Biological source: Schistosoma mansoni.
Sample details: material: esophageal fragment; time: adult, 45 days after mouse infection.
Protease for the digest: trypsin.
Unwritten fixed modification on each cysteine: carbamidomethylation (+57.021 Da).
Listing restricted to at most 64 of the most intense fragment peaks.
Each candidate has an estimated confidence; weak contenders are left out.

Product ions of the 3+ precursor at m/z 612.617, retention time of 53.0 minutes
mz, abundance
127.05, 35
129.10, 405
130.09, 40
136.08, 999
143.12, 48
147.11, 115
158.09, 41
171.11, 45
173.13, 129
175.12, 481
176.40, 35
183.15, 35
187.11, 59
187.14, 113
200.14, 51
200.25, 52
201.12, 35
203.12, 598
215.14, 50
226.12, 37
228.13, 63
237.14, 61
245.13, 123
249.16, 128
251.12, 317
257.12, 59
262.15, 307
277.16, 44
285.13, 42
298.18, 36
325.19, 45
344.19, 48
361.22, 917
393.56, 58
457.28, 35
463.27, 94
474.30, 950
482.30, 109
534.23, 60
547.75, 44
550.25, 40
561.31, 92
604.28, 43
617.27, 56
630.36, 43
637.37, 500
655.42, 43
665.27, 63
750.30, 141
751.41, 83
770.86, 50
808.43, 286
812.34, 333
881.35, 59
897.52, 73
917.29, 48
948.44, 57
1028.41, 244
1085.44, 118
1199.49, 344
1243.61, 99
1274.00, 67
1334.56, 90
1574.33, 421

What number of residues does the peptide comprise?
Residue count: 15.

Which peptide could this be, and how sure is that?
FMDRFDTDGNYLVSR
Probability: 99%

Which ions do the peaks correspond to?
[(136.08, "immonium Y"), (158.09, "y1-NH3"), (175.12, "y1"), (187.11, "internal VS"), (245.13, "y2-NH3"), (249.16, "internal YL-CO"), (251.12, "a2"), (262.15, "y2"), (277.16, "internal YL"), (344.19, "y3-NH3"), (361.22, "y3"), (457.28, "y4-NH3"), (474.30, "y4"), (534.23, "internal DRFD"), (550.25, "b4"), (637.37, "y5"), (751.41, "y6"), (770.86, "y13-NH3++"), (808.43, "y7"), (812.34, "b6"), (1028.41, "b8"), (1085.44, "b9"), (1199.49, "b10")]

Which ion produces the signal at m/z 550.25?
m/z 550.25 = b4; the first 4 residues (FMDR), charge 1+.